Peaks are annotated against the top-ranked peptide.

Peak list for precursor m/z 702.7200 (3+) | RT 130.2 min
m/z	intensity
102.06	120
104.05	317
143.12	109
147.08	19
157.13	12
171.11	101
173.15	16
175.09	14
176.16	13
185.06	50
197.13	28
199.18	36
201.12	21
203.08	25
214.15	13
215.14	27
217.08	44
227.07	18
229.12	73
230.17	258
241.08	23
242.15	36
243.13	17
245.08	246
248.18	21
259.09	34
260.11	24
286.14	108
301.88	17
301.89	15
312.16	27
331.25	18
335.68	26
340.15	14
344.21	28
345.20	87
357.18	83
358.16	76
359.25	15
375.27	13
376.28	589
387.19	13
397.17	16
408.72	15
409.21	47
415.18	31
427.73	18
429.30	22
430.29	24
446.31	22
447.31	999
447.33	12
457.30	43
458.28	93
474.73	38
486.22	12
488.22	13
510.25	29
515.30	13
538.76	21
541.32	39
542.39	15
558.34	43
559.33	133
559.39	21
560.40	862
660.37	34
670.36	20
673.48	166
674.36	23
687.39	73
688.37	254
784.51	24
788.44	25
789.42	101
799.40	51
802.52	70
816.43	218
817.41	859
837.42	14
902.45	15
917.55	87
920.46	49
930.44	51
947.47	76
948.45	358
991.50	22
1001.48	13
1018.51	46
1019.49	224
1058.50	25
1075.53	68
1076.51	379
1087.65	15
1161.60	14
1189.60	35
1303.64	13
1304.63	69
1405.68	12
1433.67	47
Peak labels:
376.28 → y_1 +K[+229.1629]
447.31 → y_2 +A
560.40 → y_3 +I
673.48 → y_4 +I
802.52 → y_5 +E
917.55 → y_6 +D
1087.65 → y_8 +GL
345.20 → b_1 +[+229.1629]-N[+0.9840]
458.28 → b_2 +L
559.33 → b_3 +T
688.37 → b_4 +E
817.41 → b_5 +E
948.45 → b_6 +M
1019.49 → b_7 +A
1076.51 → b_8 +G
1189.60 → b_9 +L
1304.63 → b_10 +D
1433.67 → b_11 +E
359.25 → y_1-NH3
429.30 → y_2-H2O
542.39 → y_3-H2O
784.51 → y_5-H2O
816.43 → y_13-NH3(2+)
541.32 → b_3-H2O
670.36 → b_4-H2O
799.40 → b_5-H2O
930.44 → b_6-H2O
1001.48 → b_7-H2O
1058.50 → b_8-H2O
430.29 → a_2
660.37 → a_4
789.42 → a_5
920.46 → a_6
991.50 → a_7
1161.60 → a_9
1405.68 → a_11
143.12 → internal-GL-CO
171.11 → internal-GL
175.09 → internal-MA-CO
197.13 → internal-LT-H2O
201.12 → internal-LD-CO
203.08 → internal-MA
215.14 → internal-LT
217.08 → internal-DE-CO
227.07 → internal-DE-H2O
229.12 → internal-LD
241.08 → internal-EE-H2O
242.15 → internal-AGL
243.13 → internal-EI
245.08 → internal-DE
259.09 → internal-EE
260.11 → internal-MAG
286.14 → internal-GLD
340.15 → internal-LDE-H2O
357.18 → internal-AGLD
358.16 → internal-LDE
415.18 → internal-GLDE
102.06 → imm. E
104.05 → imm. M
230.17 → whole tag
Suggested sequence: [+229.1629]-N[+0.9840]LTEEMAGLDEIIAK[+229.1629] (very strong, 98%)
Mods: a TMT 6/10/11-plex tag on the N-terminus, deamidation on N1 and a TMT 6/10/11-plex tag on K15; Molecular formula: C86[13C]8H158N18[15N]2O31S; Monoisotopic mass: 2105.1332 Da; Precursor mass error: +2.4 ppm; Intensity explained: 88%; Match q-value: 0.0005; Source protein: Myosin-6 (Myh6, Q02566)

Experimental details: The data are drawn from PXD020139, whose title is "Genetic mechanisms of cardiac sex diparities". The specimen is from Mus musculus. Sample conditions: material: heart; mixed conditions: sexes and strains or genotypes in one TMT set; fraction: 3. The proteins underwent trypsin digestion. Recorded with HCD fragmentation (instrument: Q Exactive HF).